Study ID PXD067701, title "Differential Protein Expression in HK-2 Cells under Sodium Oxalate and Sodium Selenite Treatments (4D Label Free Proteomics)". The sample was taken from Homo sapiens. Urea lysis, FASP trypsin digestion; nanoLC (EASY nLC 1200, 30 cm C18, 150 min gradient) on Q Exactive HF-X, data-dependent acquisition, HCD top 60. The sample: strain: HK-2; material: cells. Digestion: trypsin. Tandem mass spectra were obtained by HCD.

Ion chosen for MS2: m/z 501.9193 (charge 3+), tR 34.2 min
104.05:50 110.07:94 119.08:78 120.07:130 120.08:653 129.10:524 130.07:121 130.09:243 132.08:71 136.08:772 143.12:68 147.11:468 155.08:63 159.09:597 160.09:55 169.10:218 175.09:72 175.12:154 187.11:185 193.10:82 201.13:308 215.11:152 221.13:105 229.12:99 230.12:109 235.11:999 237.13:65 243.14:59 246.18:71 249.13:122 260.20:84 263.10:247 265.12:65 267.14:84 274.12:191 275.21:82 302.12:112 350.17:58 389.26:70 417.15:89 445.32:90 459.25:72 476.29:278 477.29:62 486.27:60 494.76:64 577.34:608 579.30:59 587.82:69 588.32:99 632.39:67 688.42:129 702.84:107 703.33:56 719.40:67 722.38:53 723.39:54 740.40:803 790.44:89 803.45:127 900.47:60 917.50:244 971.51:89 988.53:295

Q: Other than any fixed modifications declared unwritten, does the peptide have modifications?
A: Modifications to report: none.

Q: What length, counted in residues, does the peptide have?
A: It contains 13 residues.

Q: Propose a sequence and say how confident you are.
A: VDDWANDGWGLKK (firm, 99%)

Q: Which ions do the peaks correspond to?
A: 129.10 -> y1-H2O, 130.09 -> y1-NH3, 147.11 -> y1, 159.09 -> imm. W, 187.11 -> a2, 215.11 -> b2, 275.21 -> y2, 417.15 -> internal-DDW, 445.32 -> y4, 459.25 -> y8++, 494.76 -> y9++, 579.30 -> y10-NH3++, 587.82 -> y10++, 588.32 -> y10++ 13C, 688.42 -> y6, 702.84 -> y12++, 803.45 -> y7, 900.47 -> y8-NH3, 917.50 -> y8, 971.51 -> y9-NH3, 988.53 -> y9

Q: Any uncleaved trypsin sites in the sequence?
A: The missed-cleavage count is 1, with no cut after K12.